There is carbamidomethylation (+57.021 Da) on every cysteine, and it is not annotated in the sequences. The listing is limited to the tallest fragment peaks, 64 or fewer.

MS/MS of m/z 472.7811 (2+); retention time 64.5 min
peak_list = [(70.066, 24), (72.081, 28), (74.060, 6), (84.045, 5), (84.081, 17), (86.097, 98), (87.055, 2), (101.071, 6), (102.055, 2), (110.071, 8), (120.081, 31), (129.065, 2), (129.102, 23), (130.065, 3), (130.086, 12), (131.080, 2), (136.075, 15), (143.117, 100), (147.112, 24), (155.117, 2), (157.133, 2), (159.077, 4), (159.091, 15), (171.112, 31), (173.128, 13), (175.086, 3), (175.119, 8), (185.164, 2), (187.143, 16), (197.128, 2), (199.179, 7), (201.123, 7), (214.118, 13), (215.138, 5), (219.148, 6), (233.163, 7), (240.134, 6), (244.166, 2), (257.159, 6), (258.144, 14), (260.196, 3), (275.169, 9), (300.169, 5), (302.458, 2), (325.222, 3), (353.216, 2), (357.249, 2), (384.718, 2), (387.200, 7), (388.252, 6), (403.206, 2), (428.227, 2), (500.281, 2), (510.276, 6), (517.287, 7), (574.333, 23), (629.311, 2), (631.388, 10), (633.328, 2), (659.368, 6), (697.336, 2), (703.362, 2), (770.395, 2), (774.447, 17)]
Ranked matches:
  GLSIWLQK - very strong
Mods: none
Elemental formula: C45H73N11O11
Calculated mass: 943.5491 Da
Matched intensity: 64%
Neutral mass: 943.548 Da
Order not shown by the fragments: G1-L2
Peak annotations:
mz,ion
147.112,y1 +K
275.169,y2 +Q
388.252,y3 +L
574.333,y4 +W
774.447,y6 +SI
171.112,b2 +GL
258.144,b3 +S
129.102,y1-H2O
130.086,y1-NH3
257.159,y2-H2O
240.134,b3-H2O
353.216,b4-H2O
143.117,a2
173.128,int LS-CO
201.123,int LS
300.169,int IW
387.200,int SIW
500.281,int LSIW
84.045,imm(Q-NH3)
84.081,imm(K-NH3)
86.097,imm(L/I)
101.071,imm(Q)
159.091,imm(W)
Probable second peptide in the scan: AVAWWVGR, 2+, precursor 472.76. Ions: y1 175.119, b4 428.227, y4 517.287, y5 703.362, b7 770.395

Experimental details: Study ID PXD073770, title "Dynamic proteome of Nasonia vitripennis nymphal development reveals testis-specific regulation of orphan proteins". Species: Nasonia vitripennis. The digestion used trypsin. Mass spectrometer: Q Exactive HF.